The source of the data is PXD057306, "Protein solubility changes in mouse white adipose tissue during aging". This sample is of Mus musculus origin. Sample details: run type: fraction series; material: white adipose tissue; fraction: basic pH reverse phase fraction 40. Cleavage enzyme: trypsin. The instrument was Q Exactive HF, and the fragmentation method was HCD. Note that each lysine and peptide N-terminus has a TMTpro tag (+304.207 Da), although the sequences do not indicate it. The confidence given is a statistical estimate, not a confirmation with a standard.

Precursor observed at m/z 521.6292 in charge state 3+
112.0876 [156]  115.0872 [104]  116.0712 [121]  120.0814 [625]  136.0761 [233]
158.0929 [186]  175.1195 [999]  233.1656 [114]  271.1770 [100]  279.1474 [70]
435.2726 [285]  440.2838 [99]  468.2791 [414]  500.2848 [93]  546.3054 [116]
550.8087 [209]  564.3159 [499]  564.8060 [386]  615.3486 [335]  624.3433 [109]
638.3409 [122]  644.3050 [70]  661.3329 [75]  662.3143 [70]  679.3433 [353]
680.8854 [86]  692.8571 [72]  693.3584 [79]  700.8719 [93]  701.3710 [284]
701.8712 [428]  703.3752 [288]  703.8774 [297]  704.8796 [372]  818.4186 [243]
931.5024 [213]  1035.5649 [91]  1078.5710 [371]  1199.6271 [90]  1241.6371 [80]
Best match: YFIRDEFLR, 0.99
Modified residues: only the fixed ones
Precursor error: +5.1 ppm
Intensity explained: 66%
Bonds covered: 7 of 8
Protein: Guanine nucleotide-binding protein G(s) subunit alpha isoforms XLas (Gnas, Q6R0H7)
Protein positions: 1078-1086
Fragment assignments:
  112.0876 imm R-NH3
  120.0814 imm F
  136.0761 imm Y
  158.0929 y1-NH3+
  175.1195 y1+
  271.1770 y2-NH3+
  435.2726 y3+
  440.2838 a1+
  468.2791 b1+
  500.2848 b5++
  546.3054 y4-H2O+
  564.3159 y4+
  564.8060 b6++
  615.3486 b2+
  638.3409 b7++
  661.3329 y5-H2O+
  662.3143 y5-NH3+
  679.3433 y5+
  818.4186 y6-NH3+
  931.5024 y7-NH3+
  1078.5710 y8-NH3+